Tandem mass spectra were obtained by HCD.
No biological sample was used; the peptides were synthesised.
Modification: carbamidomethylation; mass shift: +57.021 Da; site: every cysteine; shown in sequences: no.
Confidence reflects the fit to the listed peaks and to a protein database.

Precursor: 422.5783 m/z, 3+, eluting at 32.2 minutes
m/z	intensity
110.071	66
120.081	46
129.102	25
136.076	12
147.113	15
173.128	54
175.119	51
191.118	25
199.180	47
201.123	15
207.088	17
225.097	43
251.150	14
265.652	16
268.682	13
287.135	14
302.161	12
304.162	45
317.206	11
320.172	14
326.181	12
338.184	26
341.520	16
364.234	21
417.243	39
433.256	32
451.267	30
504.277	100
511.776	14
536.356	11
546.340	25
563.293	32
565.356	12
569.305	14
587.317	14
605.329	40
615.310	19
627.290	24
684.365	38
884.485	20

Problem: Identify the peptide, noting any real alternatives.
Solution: LIHSLPTSLER
Match confidence: 0.99

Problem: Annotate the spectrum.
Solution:
175.119  y_1
304.162  y_2
417.243  y_3
504.277  y_4
605.329  y_5
364.234  b_3
451.267  b_4
287.135  y_2-NH3
587.317  y_5-H2O
684.365  y_6-H2O
884.485  y_8-H2O
511.776  y_9-NH3 2+
433.256  b_4-H2O
546.340  b_5-H2O
199.180  a_2
173.128  internal SL-CO
201.123  internal SL
207.088  internal HS-H2O
225.097  internal HS
251.150  internal IH
320.172  internal IHS-H2O
338.184  internal IHS
110.071  immonium H

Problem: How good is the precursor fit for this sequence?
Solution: Error in ppm: -0.7 (calculated m/z 422.5786).

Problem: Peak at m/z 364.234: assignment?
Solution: mz=364.234; ion=b_3; description=the first 3 residues (LIH), charge 1+

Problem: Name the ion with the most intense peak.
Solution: You are looking at y_4 at m/z 504.277, which corresponds to the last 4 residues (SLER), charge 1+.

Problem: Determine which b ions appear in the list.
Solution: b3 and b4.